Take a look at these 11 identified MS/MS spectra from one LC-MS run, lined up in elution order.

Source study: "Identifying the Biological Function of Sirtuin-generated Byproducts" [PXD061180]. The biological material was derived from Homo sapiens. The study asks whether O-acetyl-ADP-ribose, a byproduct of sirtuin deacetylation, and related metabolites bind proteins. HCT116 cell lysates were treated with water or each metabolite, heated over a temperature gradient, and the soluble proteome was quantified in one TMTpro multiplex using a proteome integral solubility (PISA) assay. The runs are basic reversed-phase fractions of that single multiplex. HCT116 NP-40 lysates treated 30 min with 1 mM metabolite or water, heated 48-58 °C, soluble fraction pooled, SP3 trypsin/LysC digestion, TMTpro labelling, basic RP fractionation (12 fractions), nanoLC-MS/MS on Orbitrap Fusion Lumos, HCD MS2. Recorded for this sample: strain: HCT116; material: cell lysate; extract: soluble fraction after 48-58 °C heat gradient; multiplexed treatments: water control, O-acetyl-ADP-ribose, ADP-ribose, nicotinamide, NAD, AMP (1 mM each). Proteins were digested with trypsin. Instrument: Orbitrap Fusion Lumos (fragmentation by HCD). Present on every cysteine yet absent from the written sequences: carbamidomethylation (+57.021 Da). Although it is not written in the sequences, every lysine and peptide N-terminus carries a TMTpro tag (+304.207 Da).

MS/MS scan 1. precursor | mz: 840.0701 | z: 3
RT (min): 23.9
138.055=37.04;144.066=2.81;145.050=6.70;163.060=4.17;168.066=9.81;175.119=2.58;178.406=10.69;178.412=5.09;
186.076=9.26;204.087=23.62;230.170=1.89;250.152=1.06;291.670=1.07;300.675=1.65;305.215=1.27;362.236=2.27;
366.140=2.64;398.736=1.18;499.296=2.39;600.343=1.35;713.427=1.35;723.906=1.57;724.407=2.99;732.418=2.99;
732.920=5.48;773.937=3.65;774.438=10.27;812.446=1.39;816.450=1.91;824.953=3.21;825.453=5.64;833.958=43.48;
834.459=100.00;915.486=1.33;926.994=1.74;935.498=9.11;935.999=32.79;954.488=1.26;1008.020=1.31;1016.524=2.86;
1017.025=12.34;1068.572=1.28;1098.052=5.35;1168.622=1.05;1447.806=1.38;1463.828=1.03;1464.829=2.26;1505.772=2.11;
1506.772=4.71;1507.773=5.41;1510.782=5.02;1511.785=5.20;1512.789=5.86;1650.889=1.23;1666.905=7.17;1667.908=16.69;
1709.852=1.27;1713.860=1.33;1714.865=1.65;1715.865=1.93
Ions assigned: 833.958 Y1^2; 138.055 HexNAc fragment oxonium; 204.087 HexNAc oxonium; 168.066 HexNAc-2H2O oxonium; 186.076 HexNAc-H2O oxonium; 935.498 Y2^2; 1666.905 Y1; 732.418 Y0^2; 1016.524 Y3^2; 144.066 HexNAc fragment oxonium; 366.140 HexHexNAc oxonium; 175.119 y1; 499.296 b2; 362.236 b1; 300.675 b3^2; 713.427 b4; 600.343 b3; 305.215 whole tag; 398.736 b5-H2O^2; 291.670 b3-H2O^2; 250.152 b2^2; 1463.828 Y0
Likeliest peptide: GHTLTLN(+1054.37)FTR, 90%
Chemical formula: C99[13C]7H173N19[15N]2O48
Precursor neutral mass: 2517.188 Da

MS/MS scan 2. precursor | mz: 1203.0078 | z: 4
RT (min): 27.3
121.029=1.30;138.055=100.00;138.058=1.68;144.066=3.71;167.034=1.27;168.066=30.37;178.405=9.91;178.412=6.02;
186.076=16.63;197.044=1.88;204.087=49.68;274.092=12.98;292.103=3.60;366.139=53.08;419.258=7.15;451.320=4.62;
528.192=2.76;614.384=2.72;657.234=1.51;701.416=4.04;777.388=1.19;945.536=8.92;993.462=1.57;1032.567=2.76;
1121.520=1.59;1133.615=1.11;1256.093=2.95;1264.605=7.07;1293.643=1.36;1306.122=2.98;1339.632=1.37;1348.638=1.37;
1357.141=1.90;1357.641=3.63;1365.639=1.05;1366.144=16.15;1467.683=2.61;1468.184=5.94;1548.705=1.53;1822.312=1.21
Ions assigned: 138.055 HexNAc fragment oxonium; 366.139 HexHexNAc oxonium; 204.087 HexNAc oxonium; 168.066 HexNAc-2H2O oxonium; 186.076 HexNAc-H2O oxonium; 1366.144 Y1^2; 274.092 NeuAc-H2O oxonium; 945.536 y5; 419.258 b1; 1264.605 Y0^2; 1468.184 Y2^2 13C; 451.320 y1; 701.416 y3; 144.066 HexNAc fragment oxonium; 292.103 NeuAc oxonium; 528.192 Hex2HexNAc oxonium; 1032.567 y6; 614.384 y2; 1467.683 Y2^2; 1121.520 b7; 993.462 b6; 1548.705 Y3^2; 657.234 HexHexNAcNeuAc oxonium; 1293.643 y8; 777.388 b4; 1133.615 y7
Likeliest peptide: NPCTSEQN(+2278.81)CTSPFSYK isolated at M+2, 90%
Chemical formula: C182[13C]14H310N30[15N]4O99S2
Precursor neutral mass: 4808.002 Da (M+2 peak)

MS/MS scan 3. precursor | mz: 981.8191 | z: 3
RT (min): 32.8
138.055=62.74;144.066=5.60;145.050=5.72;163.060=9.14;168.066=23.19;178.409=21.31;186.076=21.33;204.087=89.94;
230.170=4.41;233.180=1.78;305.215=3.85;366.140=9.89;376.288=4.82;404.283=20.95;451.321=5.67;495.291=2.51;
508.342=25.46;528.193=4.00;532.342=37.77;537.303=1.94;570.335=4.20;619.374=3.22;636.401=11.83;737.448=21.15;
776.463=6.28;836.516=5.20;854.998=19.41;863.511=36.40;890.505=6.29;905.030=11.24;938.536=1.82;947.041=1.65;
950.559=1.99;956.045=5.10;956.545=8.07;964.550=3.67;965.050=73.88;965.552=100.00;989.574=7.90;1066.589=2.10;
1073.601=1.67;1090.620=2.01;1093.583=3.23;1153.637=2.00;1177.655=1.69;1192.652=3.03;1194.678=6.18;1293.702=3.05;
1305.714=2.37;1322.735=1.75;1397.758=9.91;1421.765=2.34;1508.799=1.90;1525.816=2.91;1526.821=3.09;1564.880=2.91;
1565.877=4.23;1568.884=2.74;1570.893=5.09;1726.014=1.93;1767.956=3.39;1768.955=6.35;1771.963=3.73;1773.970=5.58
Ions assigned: 965.552 Y1^2 13C; 204.087 HexNAc oxonium; 965.050 Y1^2; 138.055 HexNAc fragment oxonium; 532.342 b2; 863.511 Y0^2; 508.342 y2; 168.066 HexNAc-2H2O oxonium; 186.076 HexNAc-H2O oxonium; 737.448 y4; 404.283 b1; 636.401 y3; 366.140 HexHexNAc oxonium; 989.574 b6; 890.505 b5; 776.463 b4; 1194.678 y8; 451.321 y1; 144.066 HexNAc fragment oxonium; 836.516 y5; 376.288 a1; 528.193 Hex2HexNAc oxonium; 305.215 whole tag; 619.374 y3-NH3; 1305.714 y9-NH3; 1066.589 Y2^2; 1090.620 b7; 950.559 y6; 1726.014 Y0; 1322.735 y9; 1177.655 y8-NH3; 1073.601 b7-NH3
Likeliest peptide: VQPFN(+1216.42)VTQGK isolated at M+1, 90%
Chemical formula: C112[13C]14H206N18[15N]4O56
Precursor neutral mass: 2942.435 Da (M+1 peak)

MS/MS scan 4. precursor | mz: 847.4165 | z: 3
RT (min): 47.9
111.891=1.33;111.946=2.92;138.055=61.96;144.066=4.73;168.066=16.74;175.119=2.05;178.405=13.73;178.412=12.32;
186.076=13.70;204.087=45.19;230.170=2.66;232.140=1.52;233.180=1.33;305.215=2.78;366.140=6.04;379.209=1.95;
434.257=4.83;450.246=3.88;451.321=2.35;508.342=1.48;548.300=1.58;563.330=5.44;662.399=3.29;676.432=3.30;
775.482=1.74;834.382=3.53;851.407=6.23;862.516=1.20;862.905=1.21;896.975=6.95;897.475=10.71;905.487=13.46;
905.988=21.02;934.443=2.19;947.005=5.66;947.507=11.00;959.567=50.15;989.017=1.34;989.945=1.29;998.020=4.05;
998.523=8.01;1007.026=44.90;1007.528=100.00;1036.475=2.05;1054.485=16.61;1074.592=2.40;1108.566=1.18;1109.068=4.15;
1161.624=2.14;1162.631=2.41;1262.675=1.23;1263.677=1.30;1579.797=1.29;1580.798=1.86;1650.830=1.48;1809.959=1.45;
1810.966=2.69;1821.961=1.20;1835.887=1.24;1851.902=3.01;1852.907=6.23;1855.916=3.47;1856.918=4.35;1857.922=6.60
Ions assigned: 1007.528 Y1^2 13C; 138.055 HexNAc fragment oxonium; 959.567 y9; 204.087 HexNAc oxonium; 1007.026 Y1^2; 905.988 Y0^2 13C; 168.066 HexNAc-2H2O oxonium; 186.076 HexNAc-H2O oxonium; 905.487 Y0^2; 851.407 b5; 366.140 HexHexNAc oxonium; 563.330 y5; 434.257 b1; 144.066 HexNAc fragment oxonium; 450.246 y4; 834.382 b5-NH3; 662.399 y6; 305.215 whole tag; 1810.966 Y0 13C; 1162.631 y11 13C; 1074.592 y10; 1161.624 y11; 175.119 y1; 379.209 y3; 775.482 y7; 548.300 b2; 232.140 y2; 1809.959 Y0; 1263.677 y12 13C; 1262.675 y12; 862.516 y8; 1108.566 Y2^2
Likeliest peptide: EN(+730.26)TSDPSLVIAFGR, 90%
Chemical formula: C101[13C]7H175N21[15N]2O46
Precursor neutral mass: 2539.228 Da

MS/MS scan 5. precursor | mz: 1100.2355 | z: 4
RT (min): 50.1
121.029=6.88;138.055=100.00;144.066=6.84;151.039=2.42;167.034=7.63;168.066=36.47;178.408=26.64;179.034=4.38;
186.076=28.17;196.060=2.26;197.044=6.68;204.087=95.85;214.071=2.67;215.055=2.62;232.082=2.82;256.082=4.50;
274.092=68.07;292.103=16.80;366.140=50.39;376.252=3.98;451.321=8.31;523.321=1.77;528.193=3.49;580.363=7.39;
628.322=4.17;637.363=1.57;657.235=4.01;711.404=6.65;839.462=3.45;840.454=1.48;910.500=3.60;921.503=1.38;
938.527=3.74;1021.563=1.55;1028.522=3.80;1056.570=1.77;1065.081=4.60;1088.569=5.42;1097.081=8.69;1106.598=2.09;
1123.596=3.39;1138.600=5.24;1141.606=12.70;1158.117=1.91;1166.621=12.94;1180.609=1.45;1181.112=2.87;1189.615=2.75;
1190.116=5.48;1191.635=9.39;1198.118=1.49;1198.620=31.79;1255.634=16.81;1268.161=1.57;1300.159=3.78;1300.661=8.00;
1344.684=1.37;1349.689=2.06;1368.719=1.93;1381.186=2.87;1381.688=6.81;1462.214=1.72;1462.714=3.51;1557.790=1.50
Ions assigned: 138.055 HexNAc fragment oxonium; 204.087 HexNAc oxonium; 274.092 NeuAc-H2O oxonium; 366.140 HexHexNAc oxonium; 168.066 HexNAc-2H2O oxonium; 1198.620 Y1^2; 186.076 HexNAc-H2O oxonium; 1255.634 y8; 292.103 NeuAc oxonium; 1191.635 y8-CH4SO; 1097.081 Y0^2; 451.321 y1; 1300.661 Y2^2 13C; 580.363 y2; 144.066 HexNAc fragment oxonium; 1381.688 Y3^2 13C; 711.404 y3; 628.322 y8^2; 657.235 HexHexNAcNeuAc oxonium; 376.252 b1; 1300.159 Y2^2; 938.527 b6; 910.500 y5; 1462.714 Y4^2 13C; 528.193 Hex2HexNAc oxonium; 839.462 y4; 1381.186 Y3^2; 1368.719 y9; 523.321 b2; 1462.214 Y4^2; 637.363 b3; 921.503 b6-NH3
Likeliest peptide: AFN(+2204.77)STLPTM(+15.99)AQMEK, 90%
Chemical formula: C167[13C]14H295N25[15N]4O90S2
Precursor neutral mass: 4396.913 Da

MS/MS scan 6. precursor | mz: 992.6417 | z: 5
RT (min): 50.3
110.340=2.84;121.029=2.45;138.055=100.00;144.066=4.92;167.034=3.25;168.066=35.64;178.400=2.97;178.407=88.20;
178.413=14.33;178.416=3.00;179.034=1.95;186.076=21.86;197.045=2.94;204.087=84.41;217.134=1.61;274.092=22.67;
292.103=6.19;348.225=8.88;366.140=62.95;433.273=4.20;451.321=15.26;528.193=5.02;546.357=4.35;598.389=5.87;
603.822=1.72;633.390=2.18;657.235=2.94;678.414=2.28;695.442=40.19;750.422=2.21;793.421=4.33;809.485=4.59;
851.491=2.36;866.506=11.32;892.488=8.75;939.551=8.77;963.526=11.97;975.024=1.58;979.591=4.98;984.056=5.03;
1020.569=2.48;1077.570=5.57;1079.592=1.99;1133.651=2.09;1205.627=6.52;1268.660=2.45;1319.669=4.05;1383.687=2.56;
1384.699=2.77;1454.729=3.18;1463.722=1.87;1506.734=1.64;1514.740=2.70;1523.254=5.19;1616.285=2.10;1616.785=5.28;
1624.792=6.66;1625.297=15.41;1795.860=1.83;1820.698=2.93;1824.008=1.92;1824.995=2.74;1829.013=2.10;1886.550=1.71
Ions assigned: 138.055 HexNAc fragment oxonium; 204.087 HexNAc oxonium; 366.140 HexHexNAc oxonium; 695.442 y3; 168.066 HexNAc-2H2O oxonium; 274.092 NeuAc-H2O oxonium; 186.076 HexNAc-H2O oxonium; 1625.297 Y1^2 13C; 451.321 y1; 963.526 b6; 866.506 y5; 348.225 y3^2; 892.488 b5; 1624.792 Y1^2; 1205.627 b8; 292.103 NeuAc oxonium; 598.389 y2; 1077.570 b7; 1523.254 Y0^2; 528.193 Hex2HexNAc oxonium; 979.591 y6; 144.066 HexNAc fragment oxonium; 809.485 y4; 546.357 b2; 793.421 b4; 433.273 b1; 1319.669 b9; 1454.729 y10; 657.235 HexHexNAcNeuAc oxonium; 1384.699 y9 13C; 1383.687 y9; 1268.660 y8; 678.414 y3-NH3; 633.390 b3; 1463.722 b11
Likeliest peptide: QLSCVANQN(+1913.68)GSQADCELGNPFK, 90%
Chemical formula: C188[13C]14H326N38[15N]4O96S2
Precursor neutral mass: 4958.172 Da

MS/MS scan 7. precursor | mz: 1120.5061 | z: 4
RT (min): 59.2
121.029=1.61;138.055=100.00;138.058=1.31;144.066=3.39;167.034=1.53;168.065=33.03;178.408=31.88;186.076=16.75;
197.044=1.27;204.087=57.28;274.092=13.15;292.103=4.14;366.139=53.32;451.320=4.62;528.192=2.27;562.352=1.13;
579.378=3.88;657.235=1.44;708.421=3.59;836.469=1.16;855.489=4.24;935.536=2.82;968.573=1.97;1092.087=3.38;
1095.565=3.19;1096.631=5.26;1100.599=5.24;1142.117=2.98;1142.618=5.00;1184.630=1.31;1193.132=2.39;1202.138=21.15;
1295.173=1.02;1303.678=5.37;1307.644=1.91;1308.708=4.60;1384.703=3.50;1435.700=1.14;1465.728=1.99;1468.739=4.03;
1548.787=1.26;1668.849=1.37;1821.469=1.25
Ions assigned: 138.055 HexNAc fragment oxonium; 204.087 HexNAc oxonium; 366.139 HexHexNAc oxonium; 168.065 HexNAc-2H2O oxonium; 1202.138 Y1^2; 186.076 HexNAc-H2O oxonium; 274.092 NeuAc-H2O oxonium; 1303.678 Y2^2; 1096.631 y7; 1100.599 Y0^2; 451.320 y1; 1308.708 y9; 855.489 y4; 292.103 NeuAc oxonium; 1468.739 y10; 579.378 y2; 708.421 y3; 1384.703 Y3^2; 144.066 HexNAc fragment oxonium; 528.192 Hex2HexNAc oxonium; 1465.728 Y4^2; 968.573 y5; 657.235 HexHexNAcNeuAc oxonium; 1668.849 y12; 562.352 y2-NH3
Likeliest peptide: N(+2278.81)LTVCPDGALFEQK, 90%
Chemical formula: C172[13C]14H302N26[15N]4O92S
Precursor neutral mass: 4477.995 Da

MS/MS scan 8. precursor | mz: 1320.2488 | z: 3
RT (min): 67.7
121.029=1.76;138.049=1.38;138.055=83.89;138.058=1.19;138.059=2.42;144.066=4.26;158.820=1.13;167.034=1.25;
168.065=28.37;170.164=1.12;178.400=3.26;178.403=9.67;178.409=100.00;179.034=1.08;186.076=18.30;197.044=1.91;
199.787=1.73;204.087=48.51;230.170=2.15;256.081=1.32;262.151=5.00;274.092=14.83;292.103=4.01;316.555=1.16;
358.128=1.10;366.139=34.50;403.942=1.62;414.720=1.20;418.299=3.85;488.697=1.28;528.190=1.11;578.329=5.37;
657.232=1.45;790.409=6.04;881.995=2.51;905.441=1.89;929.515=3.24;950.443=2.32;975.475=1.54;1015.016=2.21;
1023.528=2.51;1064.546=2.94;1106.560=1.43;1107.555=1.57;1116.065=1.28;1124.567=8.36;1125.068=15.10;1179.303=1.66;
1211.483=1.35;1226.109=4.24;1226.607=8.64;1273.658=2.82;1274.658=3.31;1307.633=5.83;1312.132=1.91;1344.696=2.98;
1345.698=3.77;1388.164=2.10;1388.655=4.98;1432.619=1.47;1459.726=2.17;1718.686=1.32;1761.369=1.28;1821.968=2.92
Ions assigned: 138.055 HexNAc fragment oxonium; 204.087 HexNAc oxonium; 366.139 HexHexNAc oxonium; 168.065 HexNAc-2H2O oxonium; 186.076 HexNAc-H2O oxonium; 1125.068 Y1^2 13C; 274.092 NeuAc-H2O oxonium; 1226.607 Y2^2 13C; 1124.567 Y1^2; 790.409 b4; 578.329 b2; 262.151 y2; 1388.655 Y4^2 13C; 144.066 HexNAc fragment oxonium; 1226.109 Y2^2; 292.103 NeuAc oxonium; 418.299 b1; 1345.698 b9 13C; 1274.658 b8 13C; 1344.696 b9; 1273.658 b8; 950.443 b5; 1388.164 Y4^2; 657.232 HexHexNAcNeuAc oxonium; 528.190 Hex2HexNAc oxonium
Likeliest peptide: LCPDCPLLAPLN(+1913.68)DSR, 90%
Chemical formula: C154[13C]7H265N27[15N]2O80S2
Precursor neutral mass: 3957.725 Da

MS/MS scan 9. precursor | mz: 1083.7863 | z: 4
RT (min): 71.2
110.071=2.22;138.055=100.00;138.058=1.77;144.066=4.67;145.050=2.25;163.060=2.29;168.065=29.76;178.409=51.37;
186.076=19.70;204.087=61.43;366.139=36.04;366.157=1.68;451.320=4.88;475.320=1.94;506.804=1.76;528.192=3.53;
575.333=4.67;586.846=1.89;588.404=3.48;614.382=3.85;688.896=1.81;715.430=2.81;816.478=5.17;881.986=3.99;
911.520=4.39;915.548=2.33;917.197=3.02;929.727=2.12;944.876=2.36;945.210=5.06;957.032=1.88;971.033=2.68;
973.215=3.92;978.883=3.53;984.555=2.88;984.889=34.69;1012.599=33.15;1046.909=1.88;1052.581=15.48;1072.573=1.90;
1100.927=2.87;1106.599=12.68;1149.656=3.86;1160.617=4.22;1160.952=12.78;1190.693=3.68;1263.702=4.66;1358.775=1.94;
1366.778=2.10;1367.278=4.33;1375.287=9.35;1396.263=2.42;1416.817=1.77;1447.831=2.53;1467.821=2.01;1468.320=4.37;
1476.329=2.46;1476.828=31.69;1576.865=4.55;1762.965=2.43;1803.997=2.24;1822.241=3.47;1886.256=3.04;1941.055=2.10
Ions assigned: 138.055 HexNAc fragment oxonium; 204.087 HexNAc oxonium; 366.139 HexHexNAc oxonium; 984.889 Y1^3; 1012.599 y6; 1476.828 Y1^2; 168.065 HexNAc-2H2O oxonium; 186.076 HexNAc-H2O oxonium; 1052.581 Y2^3; 1160.952 Y4^3 13C; 1106.599 Y3^3; 1375.287 Y0^2; 816.478 y4; 451.320 y1; 144.066 HexNAc fragment oxonium; 575.333 y7^2; 1263.702 y8; 1576.865 y11; 1160.617 Y4^3; 881.986 y13^2; 1149.656 y7; 614.382 y2; 528.192 Hex2HexNAc oxonium; 588.404 b3; 917.197 Y0^3; 715.430 y3; 1762.965 y13; 915.548 y5; 110.071 imm H; 475.320 b2; 1358.775 y9-H2O; 688.896 y9^2; 506.804 y6^2
Likeliest peptide: GILN(+1581.56)ATISVAEINHPVTTYK isolated at M+1, 90%
Chemical formula: C172[13C]14H306N30[15N]4O81
Precursor neutral mass: 4331.116 Da (M+1 peak)

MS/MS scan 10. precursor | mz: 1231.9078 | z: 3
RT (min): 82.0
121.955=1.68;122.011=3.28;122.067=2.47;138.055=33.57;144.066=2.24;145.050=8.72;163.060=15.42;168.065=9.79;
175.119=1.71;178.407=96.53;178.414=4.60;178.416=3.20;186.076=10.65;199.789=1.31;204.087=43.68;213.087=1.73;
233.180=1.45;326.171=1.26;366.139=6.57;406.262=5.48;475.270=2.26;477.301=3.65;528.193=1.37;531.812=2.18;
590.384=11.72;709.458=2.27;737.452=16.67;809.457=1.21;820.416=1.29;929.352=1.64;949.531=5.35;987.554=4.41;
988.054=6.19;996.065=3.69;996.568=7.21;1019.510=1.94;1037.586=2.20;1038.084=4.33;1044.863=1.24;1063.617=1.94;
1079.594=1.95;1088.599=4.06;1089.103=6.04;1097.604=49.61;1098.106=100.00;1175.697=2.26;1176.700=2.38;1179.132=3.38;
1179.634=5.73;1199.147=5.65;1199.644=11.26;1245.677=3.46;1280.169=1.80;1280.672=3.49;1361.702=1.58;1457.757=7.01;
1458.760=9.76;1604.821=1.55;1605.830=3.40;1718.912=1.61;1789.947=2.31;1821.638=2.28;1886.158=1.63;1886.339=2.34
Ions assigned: 1098.106 Y1^2 13C; 1097.604 Y1^2; 204.087 HexNAc oxonium; 138.055 HexNAc fragment oxonium; 737.452 b4; 590.384 b3; 1199.644 Y2^2 13C; 186.076 HexNAc-H2O oxonium; 168.065 HexNAc-2H2O oxonium; 996.568 Y0^2 13C; 366.139 HexHexNAc oxonium; 1199.147 Y2^2; 406.262 b1; 949.531 b6; 996.065 Y0^2; 477.301 b2; 1280.672 Y3^2 13C; 1176.700 b8 13C; 709.458 a4; 1175.697 b8; 144.066 HexNAc fragment oxonium; 1280.169 Y3^2; 175.119 y1; 528.193 Hex2HexNAc oxonium; 326.171 int(PDL)
Likeliest peptide: TALFPDLLAQGN(+1702.58)ASLR, 90%
Chemical formula: C147[13C]7H254N24[15N]2O76
Precursor neutral mass: 3692.702 Da

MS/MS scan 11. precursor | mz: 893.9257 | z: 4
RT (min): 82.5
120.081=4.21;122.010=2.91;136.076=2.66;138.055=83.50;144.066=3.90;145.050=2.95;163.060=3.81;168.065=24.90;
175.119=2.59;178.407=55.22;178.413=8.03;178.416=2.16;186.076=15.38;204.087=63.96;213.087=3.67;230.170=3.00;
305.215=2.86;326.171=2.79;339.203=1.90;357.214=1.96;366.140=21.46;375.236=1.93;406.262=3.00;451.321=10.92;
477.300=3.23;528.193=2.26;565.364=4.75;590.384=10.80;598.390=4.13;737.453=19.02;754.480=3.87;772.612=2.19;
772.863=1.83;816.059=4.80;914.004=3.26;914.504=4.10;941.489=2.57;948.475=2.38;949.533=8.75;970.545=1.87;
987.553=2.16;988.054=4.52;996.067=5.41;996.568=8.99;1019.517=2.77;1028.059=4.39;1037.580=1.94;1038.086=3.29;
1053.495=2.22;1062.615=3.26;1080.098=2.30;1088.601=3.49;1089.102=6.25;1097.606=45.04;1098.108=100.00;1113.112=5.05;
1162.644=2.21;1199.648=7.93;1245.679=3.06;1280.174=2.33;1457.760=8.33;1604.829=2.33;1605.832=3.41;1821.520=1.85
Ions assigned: 1098.108 Y1^2 13C; 138.055 HexNAc fragment oxonium; 204.087 HexNAc oxonium; 1097.606 Y1^2; 168.065 HexNAc-2H2O oxonium; 366.140 HexHexNAc oxonium; 737.453 b4; 186.076 HexNAc-H2O oxonium; 590.384 b3; 996.568 Y0^2 13C; 949.533 b6; 996.067 Y0^2; 120.081 imm F; 144.066 HexNAc fragment oxonium; 213.087 int(PD); 1062.615 b7; 477.300 b2; 406.262 b1; 305.215 whole tag; 326.171 int(PDL); 175.119 y1; 1280.174 Y3^2; 528.193 Hex2HexNAc oxonium; 375.236 y3
Likeliest peptide: TALFPDLLAQGN(+1581.56)ASLR, 90%
Chemical formula: C143[13C]7H247N25[15N]2O71
Precursor neutral mass: 3571.674 Da